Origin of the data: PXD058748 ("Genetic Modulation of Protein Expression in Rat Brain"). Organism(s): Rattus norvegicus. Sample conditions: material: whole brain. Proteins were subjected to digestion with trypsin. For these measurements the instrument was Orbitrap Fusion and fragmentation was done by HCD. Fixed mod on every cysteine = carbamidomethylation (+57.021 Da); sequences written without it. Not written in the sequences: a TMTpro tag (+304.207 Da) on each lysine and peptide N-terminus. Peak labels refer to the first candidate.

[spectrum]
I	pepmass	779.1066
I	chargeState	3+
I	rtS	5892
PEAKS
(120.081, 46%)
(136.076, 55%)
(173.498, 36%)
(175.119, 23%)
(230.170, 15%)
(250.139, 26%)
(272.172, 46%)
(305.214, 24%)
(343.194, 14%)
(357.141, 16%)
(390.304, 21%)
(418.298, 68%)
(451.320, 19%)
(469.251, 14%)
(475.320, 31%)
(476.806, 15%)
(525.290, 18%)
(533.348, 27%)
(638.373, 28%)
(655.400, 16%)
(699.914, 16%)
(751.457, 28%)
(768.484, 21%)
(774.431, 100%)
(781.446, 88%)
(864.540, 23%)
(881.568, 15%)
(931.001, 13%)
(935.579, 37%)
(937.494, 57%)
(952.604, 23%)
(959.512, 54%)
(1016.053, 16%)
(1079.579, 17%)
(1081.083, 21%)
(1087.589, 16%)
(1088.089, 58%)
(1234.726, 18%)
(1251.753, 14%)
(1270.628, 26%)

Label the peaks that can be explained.
175.119 -> y1 +R, 272.172 -> y2 +P, 655.400 -> y5 +LNR, 768.484 -> y6 +L, 881.568 -> y7 +L, 952.604 -> y8 +A, 476.806 -> y8^2, 533.348 -> y9^2 +I, 1251.753 -> y11 +GE, 699.914 -> y12^2 +F, 781.446 -> y13^2 +Y, 931.001 -> y16^2 +PSD, 959.512 -> y17^2 +G, 418.298 -> b1 +L, 475.320 -> b2 +G, 774.431 -> b5 +PSD, 937.494 -> b6 +Y, 1270.628 -> b9 +FGE, 525.290 -> y4-NH3, 638.373 -> y5-NH3, 751.457 -> y6-NH3, 864.540 -> y7-NH3, 935.579 -> y8-NH3, 1234.726 -> y11-NH3, 390.304 -> a1, 357.141 -> internal GPSD, 120.081 -> imm(F), 136.076 -> imm(Y), 305.214 -> cleaved tag

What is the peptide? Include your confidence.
{"LGPSDYFGEIALLLNRPR": "99%"}